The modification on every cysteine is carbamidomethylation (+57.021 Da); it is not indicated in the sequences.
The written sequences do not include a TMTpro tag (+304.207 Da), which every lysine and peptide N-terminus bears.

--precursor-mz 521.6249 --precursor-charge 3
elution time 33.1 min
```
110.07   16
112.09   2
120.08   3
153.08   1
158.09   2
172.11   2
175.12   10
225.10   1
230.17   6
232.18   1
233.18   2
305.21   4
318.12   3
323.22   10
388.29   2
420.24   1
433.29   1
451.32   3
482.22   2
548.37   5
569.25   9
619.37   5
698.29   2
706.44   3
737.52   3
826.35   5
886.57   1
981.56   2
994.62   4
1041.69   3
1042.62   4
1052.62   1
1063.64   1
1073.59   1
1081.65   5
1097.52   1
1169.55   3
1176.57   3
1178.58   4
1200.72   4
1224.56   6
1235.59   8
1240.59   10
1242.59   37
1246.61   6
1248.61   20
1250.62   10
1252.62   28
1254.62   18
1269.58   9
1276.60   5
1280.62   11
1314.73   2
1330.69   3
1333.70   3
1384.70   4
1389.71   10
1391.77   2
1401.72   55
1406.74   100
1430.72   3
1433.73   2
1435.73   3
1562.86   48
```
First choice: KQESFCR
Estimated probability: 90%
Modified residues: only the fixed ones; Formula: C55[13C]14H113N15[15N]4O19S; Theoretical neutral mass: 1561.8532 Da; Precursor mass error: -0.2 ppm; Cleavages seen: 5 of 6; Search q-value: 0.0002; Organism: Rattus norvegicus
Peaks accounted for: 1562.86 -> p; 175.12 -> y1; 569.25 -> y4; 1081.65 -> b4; 826.35 -> y6; 305.21 -> tag ion; 994.62 -> b3; 120.08 -> immonium F; 318.12 -> y2-NH3; 737.52 -> b1; 158.09 -> y1-NH3; 112.09 -> immonium R-NH3; 482.22 -> y3; 698.29 -> y5; 1063.64 -> b4-H2O; 433.29 -> b2^2

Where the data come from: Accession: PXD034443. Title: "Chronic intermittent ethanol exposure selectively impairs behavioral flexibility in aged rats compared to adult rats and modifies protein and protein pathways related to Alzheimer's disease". The biological source of the sample is Rattus norvegicus. Experimental condition: material: hippocampus; time: young adult (8 weeks old at start); tmt mix: ethanol gavage and water gavage rats; fraction: 8. Proteins were proteolysed with trypsin. Instrument for these spectra: Q Exactive HF.